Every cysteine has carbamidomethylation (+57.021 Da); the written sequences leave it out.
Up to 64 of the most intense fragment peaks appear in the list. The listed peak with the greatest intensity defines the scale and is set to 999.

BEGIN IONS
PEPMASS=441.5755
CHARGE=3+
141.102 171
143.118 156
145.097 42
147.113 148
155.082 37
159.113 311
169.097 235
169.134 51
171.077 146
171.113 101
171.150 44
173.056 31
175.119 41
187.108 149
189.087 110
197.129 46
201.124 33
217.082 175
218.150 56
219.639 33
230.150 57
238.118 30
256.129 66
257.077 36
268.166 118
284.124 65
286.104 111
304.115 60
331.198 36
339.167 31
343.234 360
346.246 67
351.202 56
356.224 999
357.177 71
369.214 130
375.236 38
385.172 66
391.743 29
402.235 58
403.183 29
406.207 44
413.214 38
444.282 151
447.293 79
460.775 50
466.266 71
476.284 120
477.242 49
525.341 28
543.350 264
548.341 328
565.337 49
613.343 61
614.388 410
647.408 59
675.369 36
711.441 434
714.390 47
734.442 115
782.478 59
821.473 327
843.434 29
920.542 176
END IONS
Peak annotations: y1 147.113, y2 218.150, y3 346.246, y4 447.293, y5 548.341, y6 647.408, y7 734.442, y8 821.473, y9 920.542, y9++ 460.775, b2 217.082, b3 304.115, b4 403.183, y2-NH3 201.124, y8-H2O++ 402.235, b3-H2O 286.104, b4-H2O 385.172, a2 189.087, int TTK 331.198
Interpretation: TDSVVSSVTTKAK
Posterior probability: 99%
Share of listed intensity explained: 27%
Backbone bonds with an ion: 11 of 12
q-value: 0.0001
Protein: P2X purinoceptor 4 (P2rx4, Q9JJX6)
Protein's organism: Mus musculus
Stretches of unproven order: T1-D2

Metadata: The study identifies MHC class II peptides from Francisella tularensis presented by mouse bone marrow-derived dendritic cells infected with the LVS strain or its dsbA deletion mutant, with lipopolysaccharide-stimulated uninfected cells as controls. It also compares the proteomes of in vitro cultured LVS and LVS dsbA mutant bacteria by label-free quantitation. MHC-II (I-Ab) complexes were immunoprecipitated with Y-3P antibody, acid-eluted and cleaned by SCX and C18 solid-phase extraction. Bacterial pellets were lysed in SDC and digested with Lys-C/trypsin. Nano-LC C18 reversed phase with positive-mode HCD DDA on a Q Exactive. These peptides were analyzed without prior protease digestion. MS/MS acquired on Q Exactive.